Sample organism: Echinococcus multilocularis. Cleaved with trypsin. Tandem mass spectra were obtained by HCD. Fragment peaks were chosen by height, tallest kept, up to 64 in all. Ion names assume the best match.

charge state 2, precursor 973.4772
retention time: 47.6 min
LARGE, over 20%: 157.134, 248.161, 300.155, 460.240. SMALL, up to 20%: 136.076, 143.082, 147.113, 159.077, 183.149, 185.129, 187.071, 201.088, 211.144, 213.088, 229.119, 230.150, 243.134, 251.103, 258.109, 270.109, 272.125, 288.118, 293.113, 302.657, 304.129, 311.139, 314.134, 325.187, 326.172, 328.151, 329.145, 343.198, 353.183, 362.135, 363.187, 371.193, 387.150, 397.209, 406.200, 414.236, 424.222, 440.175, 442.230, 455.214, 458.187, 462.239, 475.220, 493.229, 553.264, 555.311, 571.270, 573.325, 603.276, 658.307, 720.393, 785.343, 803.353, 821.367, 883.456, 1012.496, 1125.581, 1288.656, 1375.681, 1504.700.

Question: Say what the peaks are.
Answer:
147.113: y1 +K
248.161: y2 +T
363.187: y3 +D
460.240: y4 +P
573.325: y5 +L
720.393: y6 +F
883.456: y7 +Y
1012.496: y8 +E
1125.581: y9 +L
1288.656: y10 +Y
1375.681: y11 +S
185.129: b2 +AL
300.155: b3 +D
371.193: b4 +A
442.230: b5 +A
571.270: b6 +E
658.307: b7 +S
821.367: b8 +Y
230.150: y2-H2O
555.311: y5-H2O
353.183: b4-H2O
424.222: b5-H2O
553.264: b6-H2O
803.353: b8-H2O
157.134: a2
343.198: a4
414.236: a5
143.082: internal AA
159.077: internal DA-CO
183.149: internal LP-CO
187.071: internal DA
201.088: internal AE
211.144: internal LP
213.088: internal PD
229.119: internal LD
243.134: internal LE
251.103: internal SY
258.109: internal DAA
270.109: internal AES-H2O
272.125: internal AAE
288.118: internal AES
293.113: internal EY
311.139: internal YF
314.134: internal PDT
326.172: internal LPD
387.150: internal DAAE
406.200: internal YLE
493.229: internal ESYL
136.076: imm(Y)

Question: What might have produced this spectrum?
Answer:
1. ALDAAESYLEYFLPDTK | 0.99

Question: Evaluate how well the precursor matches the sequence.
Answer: Theoretical m/z 973.4751; mass error +2.1 ppm.

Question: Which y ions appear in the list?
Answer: y1, y2, y3, y4, y5, y6, y7, y8, y9, y10 and y11.